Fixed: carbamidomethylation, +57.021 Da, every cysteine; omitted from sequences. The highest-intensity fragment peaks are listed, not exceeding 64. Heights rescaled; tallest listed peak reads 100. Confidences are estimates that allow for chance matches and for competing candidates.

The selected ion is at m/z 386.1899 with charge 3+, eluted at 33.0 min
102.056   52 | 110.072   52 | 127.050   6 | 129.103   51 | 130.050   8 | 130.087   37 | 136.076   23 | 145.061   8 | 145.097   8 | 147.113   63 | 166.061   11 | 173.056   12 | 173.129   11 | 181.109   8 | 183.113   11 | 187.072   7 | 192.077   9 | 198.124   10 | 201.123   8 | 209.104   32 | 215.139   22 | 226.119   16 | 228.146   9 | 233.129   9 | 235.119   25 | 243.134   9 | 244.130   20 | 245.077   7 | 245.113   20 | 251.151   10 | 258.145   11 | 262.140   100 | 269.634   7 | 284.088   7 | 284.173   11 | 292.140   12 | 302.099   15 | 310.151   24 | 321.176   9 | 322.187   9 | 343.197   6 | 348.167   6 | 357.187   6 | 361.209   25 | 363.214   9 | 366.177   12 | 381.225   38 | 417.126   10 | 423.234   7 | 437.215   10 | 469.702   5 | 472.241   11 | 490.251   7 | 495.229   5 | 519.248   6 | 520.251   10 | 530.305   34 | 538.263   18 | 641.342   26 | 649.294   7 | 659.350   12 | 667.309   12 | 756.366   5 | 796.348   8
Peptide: TAHLDEEVN(deam)K [0.99]
Molecular formula: C48H77N13O20; Calculated mass: 1155.5408 Da; Explained intensity: 61%; Bond coverage: 7 of 9; From protein: C-1-tetrahydrofolate synthase, cytoplasmic (MTHFD1, P11586); Location: 199-208
Marked peaks: 102.06 (immonium E); 110.07 (immonium H); 129.10 (y1-H2O); 130.09 (y1-NH3); 145.10 (a2); 147.11 (y1); 181.11 (y3++); 209.10 (int(AH)); 244.13 (y2-H2O); 245.08 (int(DE)); 245.11 (y2-NH3); 251.15 (int(HL)); 262.14 (y2); 269.63 (b5++); 292.14 (b3-H2O); 310.15 (b3); 322.19 (int(AHL)); 343.20 (y3-H2O); 361.21 (y3); 366.18 (int(HLD)); 423.23 (b4); 437.22 (int(AHLD)); 472.24 (y4-H2O); 490.25 (y4); 519.25 (y9-H2O++); 520.25 (b5-H2O); 538.26 (b5); 649.29 (b6-H2O); 667.31 (b6); 796.35 (b7)

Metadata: Taxon: Homo sapiens. Experimental condition: method: Q Exactive, LC-MS/MS. The peptides come from proteins digested with trypsin. These are HCD spectra.